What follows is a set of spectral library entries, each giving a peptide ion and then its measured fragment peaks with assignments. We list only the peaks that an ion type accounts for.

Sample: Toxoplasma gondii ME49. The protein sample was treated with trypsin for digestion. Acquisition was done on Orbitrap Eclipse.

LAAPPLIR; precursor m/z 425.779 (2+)
86.096 100 L/I immonium
141.102 11 int. AP-CO
157.133 30 a2
169.097 4 int. AP
175.119 26 y1
185.128 44 b2
211.143 4 int. PL
249.674 7 y4^2+
271.175 4 y2-NH3
288.204 5 y2
298.200 31 y5^2+
308.196 5 int. PPL
401.286 4 y3
498.340 53 y4
578.369 6 y5-NH3
595.393 57 y5
666.430 34 y6
737.467 24 y7
Estimated probability: 99%

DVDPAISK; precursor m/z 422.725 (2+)
84.081 14 K-NH3 immonium
86.096 27 L/I immonium
88.039 4 a1
129.102 18 y1-H2O
130.086 6 y1-NH3
141.102 5 int. PA-CO
147.113 9 y1
169.097 21 int. PA
185.093 2 int. DP-CO
187.108 100 a2
201.123 3 y4-NH3^2+
213.087 5 int. DP
215.103 13 b2
216.135 2 y2-H2O
234.145 17 y2
258.165 3 y5^2+
282.183 5 int. PAI
284.125 24 int. DPA
347.231 9 y3
369.215 6 int. PAIS
418.268 6 y4
515.321 38 y5
630.349 18 y6
Estimated probability: 99%

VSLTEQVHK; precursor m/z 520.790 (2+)
84.044 14 E-H2O immonium
86.096 100 L/I immonium
101.071 13 Q immonium
102.055 7 E immonium
110.071 40 H immonium
147.112 9 y1
159.112 20 a2
173.128 19 int. SL-CO
187.107 27 b2
201.123 9 int. SL
282.181 9 b3-H2O
284.169 25 y2
371.195 23 y6^2+
383.240 7 y3
427.740 18 y7^2+
462.250 14 y8-H2O^2+
471.256 18 y8^2+
511.298 7 y4
723.373 8 y6-H2O
741.386 84 y6
854.471 36 y7
941.503 49 y8
Estimated probability: 99%

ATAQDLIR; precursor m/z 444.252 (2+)
84.044 14 Q-NH3 immonium
86.096 78 L/I immonium
101.071 75 Q immonium
145.097 40 a2
155.081 34 b2-H2O
173.092 42 b2
175.119 60 y1
271.177 8 y2-NH3
288.203 8 y2
401.288 27 y3
516.315 33 y4
627.344 19 y5-NH3
644.372 34 y5
715.410 100 y6
816.452 10 y7
Estimated probability: 99%

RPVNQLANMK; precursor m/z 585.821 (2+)
84.044 13 Q-NH3 immonium
84.081 16 K-NH3 immonium
86.096 20 L/I immonium
101.071 13 Q immonium
104.052 18 M immonium
129.101 36 y1-H2O
130.086 19 y1-NH3
147.112 46 y1
197.128 24 int. PV
278.153 29 y2
298.168 14 b5^2+
354.713 17 b6^2+
375.171 12 y3-NH3
390.233 13 b7^2+
392.195 14 y3
463.232 16 y4
559.294 41 y5-NH3
576.821 13 precursor-H2O^2+
577.312 40 precursor-NH3^2+
595.331 33 b5
680.424 14 a6
708.414 35 b6
751.461 28 a7
779.454 70 b7
876.477 8 b8-NH3
893.496 100 b8
996.541 42 a9
1014.525 11 y9
1024.540 31 b9
Estimated probability: 90%

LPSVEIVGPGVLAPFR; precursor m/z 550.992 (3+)
120.081 33 F immonium
127.087 6 int. GP-CO
155.082 10 int. GP
157.134 9 int. LA-CO
175.119 24 y1
185.128 8 int. LA
187.108 51 int. SV
210.124 14 y3^2+
211.145 7 b2
212.103 11 int. GPG
254.150 10 int. VGP
311.173 6 int. VGPG
402.215 11 y3-NH3
413.204 11 int. PSVE
419.241 55 y3
428.755 11 y8^2+
473.254 6 y4-NH3
490.278 74 y4
498.291 7 y10-NH3^2+
526.288 31 b5
586.328 9 y5-NH3
603.361 100 y5
611.377 13 a6
625.359 11 int. PSVEIV
639.372 21 b6
702.428 13 y6
738.438 20 b7
759.450 37 y7
795.459 24 b8
856.501 11 y8
913.524 15 y9
949.533 28 b10
1048.594 17 b11
Estimated probability: 99%